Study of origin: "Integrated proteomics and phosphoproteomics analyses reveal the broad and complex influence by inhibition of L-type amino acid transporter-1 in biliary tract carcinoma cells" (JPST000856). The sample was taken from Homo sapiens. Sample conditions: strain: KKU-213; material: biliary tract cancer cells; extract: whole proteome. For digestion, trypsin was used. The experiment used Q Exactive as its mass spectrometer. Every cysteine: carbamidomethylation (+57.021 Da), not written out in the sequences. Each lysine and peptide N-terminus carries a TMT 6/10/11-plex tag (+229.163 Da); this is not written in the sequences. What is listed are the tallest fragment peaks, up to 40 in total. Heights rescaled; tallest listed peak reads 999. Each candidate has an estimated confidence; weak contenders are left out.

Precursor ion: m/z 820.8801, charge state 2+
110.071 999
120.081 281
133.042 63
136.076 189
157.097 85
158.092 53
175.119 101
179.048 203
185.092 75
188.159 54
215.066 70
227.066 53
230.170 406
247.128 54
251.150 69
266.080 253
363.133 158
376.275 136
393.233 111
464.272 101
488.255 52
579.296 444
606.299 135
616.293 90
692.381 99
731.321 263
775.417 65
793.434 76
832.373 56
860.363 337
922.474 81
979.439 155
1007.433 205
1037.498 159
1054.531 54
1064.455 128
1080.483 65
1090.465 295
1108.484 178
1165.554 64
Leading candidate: YADLTEDQLPSC (probable)
PTMs: only the fixed ones
Chemical formula: C67[13C]4H110N15[15N]O26S
Intensity explained: 38%
Cleavages seen: 11 of 11
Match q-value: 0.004
Neutral mass: 1639.746 Da
Peptide ends: one end was not made by the enzyme
Order not fixed by the main ion series: none
Matched peaks: 133.042 imm C(cam), 136.076 imm Y, 179.048 y1, 230.170 intact tag, 266.080 y2, 363.133 y3, 393.233 b1, 464.272 b2, 579.296 b3, 692.381 b4, 775.417 b5-18, 793.434 b5, 922.474 b6, 1037.498 b7, 1165.554 b8